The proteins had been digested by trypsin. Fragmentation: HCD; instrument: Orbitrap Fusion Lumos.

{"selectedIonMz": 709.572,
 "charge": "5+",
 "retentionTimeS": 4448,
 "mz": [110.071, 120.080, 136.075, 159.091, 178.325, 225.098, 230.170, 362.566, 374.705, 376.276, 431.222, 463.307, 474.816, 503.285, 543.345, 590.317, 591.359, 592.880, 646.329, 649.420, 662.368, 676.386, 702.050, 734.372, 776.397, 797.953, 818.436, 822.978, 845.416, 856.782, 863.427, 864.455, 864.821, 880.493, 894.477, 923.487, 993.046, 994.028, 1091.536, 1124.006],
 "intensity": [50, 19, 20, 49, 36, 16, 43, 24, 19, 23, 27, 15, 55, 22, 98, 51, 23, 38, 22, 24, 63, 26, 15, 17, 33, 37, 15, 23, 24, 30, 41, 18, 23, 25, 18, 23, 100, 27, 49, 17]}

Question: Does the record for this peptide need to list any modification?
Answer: Yes - a TMT 6/10/11-plex tag on the N-terminus, carbamidomethylation on C2, a TMT 6/10/11-plex tag on K21 and a TMT 6/10/11-plex tag on K24.

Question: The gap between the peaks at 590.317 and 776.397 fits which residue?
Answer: The residue matching the gap of 186.080 is tryptophan (W), residue mass 186.079.

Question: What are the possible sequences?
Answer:
1) [+229.1629]-IC[+57.0215]SWSLDMLSHPQDSMELVHK[+229.1629]QSK[+229.1629]: 99%

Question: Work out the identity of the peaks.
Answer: y1 (376.276), y2 (463.307), y4^2 (474.816), y5^2 (543.345), y5^3 (362.566), y6^2 (592.880), y7^2 (649.420), y10^2 (822.978), y11^2 (880.493), y13^2 (993.046), y13^3 (662.368), y17^3 (818.436), y18^3 (856.782), y19^3 (894.477), y20^3 (923.487), b2 (503.285), b3 (590.317), b4 (776.397), b5 (863.427), b7 (1091.536), b17^2 (1124.006), b5-H2O (845.416), int. SH (225.098), imm H (110.071), imm W (159.091), tag ion (230.170)